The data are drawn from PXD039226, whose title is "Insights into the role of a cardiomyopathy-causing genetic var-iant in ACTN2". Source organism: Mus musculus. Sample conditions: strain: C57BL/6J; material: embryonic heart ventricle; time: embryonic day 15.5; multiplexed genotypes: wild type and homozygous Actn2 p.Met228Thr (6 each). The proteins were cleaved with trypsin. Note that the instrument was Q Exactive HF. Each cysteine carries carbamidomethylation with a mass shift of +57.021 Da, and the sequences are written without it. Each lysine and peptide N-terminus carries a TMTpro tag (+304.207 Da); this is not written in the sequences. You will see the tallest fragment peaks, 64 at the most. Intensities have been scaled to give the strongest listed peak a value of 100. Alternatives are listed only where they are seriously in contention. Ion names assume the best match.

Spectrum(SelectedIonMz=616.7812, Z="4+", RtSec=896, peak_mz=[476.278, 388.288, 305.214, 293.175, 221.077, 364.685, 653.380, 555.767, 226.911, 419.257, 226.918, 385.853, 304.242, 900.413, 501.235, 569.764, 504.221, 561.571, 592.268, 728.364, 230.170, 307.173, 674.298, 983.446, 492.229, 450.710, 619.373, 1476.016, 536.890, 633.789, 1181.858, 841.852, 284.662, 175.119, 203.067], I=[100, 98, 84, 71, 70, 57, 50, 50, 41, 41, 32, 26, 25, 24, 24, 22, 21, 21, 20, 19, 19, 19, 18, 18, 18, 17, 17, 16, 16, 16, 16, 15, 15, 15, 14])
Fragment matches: 221.077 = y2, 653.380 = y3, 419.257 = b1, 476.278 = b2, 307.173 = b3^2, 728.364 = b4, 364.685 = b4^2, 900.413 = b6, 450.710 = b6^2, 501.235 = b7^2, 569.764 = b8^2, 633.789 = b9^2, 504.221 = b11^3, 841.852 = b13^2, 561.571 = b13^3, 203.067 = y2-18, 983.446 = b7-18, 492.229 = b7-18^2, 619.373 = internal-GEK, 305.214 = intact tag
Candidate: NGHDGDTHQEDDGEKSD
Certainty: high
Other contenders: none
Monoisotopic mass: 2463.1031 Da; Intensity explained: 58%; Cleavages seen: 12 of 16; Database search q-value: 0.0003; Protein match: TLE family member 5 (Tle5, P63002); Residues: 181-197; Taxon: Mus musculus